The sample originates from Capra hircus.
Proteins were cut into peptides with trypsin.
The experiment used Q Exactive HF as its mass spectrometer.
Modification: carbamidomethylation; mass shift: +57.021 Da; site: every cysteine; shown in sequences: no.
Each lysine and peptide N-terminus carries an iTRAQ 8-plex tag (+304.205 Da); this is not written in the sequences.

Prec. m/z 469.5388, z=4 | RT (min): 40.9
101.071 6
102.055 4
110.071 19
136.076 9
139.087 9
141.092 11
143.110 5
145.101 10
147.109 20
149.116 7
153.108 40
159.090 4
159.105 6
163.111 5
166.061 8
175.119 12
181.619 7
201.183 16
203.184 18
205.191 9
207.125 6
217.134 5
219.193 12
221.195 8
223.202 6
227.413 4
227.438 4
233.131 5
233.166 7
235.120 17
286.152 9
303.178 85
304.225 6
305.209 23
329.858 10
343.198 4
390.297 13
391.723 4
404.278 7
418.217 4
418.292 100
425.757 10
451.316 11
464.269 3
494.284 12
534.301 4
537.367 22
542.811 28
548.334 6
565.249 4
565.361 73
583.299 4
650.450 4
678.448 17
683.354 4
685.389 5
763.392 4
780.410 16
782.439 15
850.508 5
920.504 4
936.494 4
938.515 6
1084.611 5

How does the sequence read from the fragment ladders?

The 4+ precursor ion, m/z 469.5388, has neutral mass 1874.126 Da.

y series, reading in from the C-terminus, initial value water plus a proton (19.018):
y1 175.119: +156.101 = R
y2 303.178: +128.059 = Q
y4 850.508: +547.330 = tentatively D + K(+304.21), order unknown
y6 1084.611: +234.103 = tentatively A + Y, or F + S, or H + P, order unknown
MH+ - last y ion: 790.52 = a gap, not read here

b series, reading in from the N-terminus, initial value a proton (1.007):
b1 418.292: +417.285 = L/I with the terminal +304.21
b2 565.361: +147.069 = F
b3 678.448: +113.087 = L/I

Between the cleavages of b 678.448 and y 1084.611, by the precursor mass: 113.08 = L/I

These steps get as far as LFLL{234.103}{547.330}QR, leaving the gaps open. I and L are not distinguished.

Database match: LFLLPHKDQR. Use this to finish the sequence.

234.103: PH, 234.112 by calculation
547.330: K(+304.21)D, 547.327 by calculation
Calculated mass 1874.135 Da; observed 1874.126 Da.

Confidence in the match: 0.99
Fragment annotation: 101.071 = imm(Q), 110.071 = imm(H), 175.119 = y1, 207.125 = int. PH-CO, 235.120 = int. PH, 286.152 = y2-NH3, 303.178 = y2, 329.858 = y5^3+, 390.297 = a1, 418.292 = b1, 425.757 = y4^2+, 494.284 = y5^2+, 534.301 = y6-NH3^2+, 537.367 = a2, 542.811 = y6^2+, 548.334 = int. KD, 565.361 = b2, 650.450 = a3, 678.448 = b3, 685.389 = int. HKD, 850.508 = y4, 1084.611 = y6